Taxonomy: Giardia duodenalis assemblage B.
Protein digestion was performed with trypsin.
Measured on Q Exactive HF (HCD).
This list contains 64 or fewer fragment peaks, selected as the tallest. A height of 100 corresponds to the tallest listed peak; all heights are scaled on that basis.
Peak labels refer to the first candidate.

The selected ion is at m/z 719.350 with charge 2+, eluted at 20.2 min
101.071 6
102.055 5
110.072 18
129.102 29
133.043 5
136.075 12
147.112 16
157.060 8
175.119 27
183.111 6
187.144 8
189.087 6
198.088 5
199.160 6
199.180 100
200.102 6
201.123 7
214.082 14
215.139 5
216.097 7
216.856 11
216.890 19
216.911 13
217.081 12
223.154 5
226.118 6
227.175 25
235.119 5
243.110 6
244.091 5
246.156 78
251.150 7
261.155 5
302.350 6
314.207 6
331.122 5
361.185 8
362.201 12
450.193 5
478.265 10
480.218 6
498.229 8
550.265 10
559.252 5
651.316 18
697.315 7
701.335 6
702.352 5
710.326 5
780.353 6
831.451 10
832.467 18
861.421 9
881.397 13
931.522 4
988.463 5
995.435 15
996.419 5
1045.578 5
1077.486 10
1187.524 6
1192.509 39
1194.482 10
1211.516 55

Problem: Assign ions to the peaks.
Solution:
147.112,y1 +K
261.155,y2 +N
362.201,y3 +T
550.265,y5 +GM
651.316,y6 +T
780.353,y7 +E
881.397,y8 +T
995.435,y9 +N
498.229,y9^2
1211.516,y11 +SE
227.175,b2 +LI
314.207,b3 +S
129.102,y1-H2O
1194.482,y11-NH3
199.180,a2
331.122,internal SEN
102.055,immonium E

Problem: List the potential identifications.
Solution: LISENTETGMTNK [confident, 99%]

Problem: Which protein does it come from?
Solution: Protein 21.1 (QR46_1840, A0A132NVP0), residues 334 to 346.

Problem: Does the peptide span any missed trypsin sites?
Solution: Zero missed sites.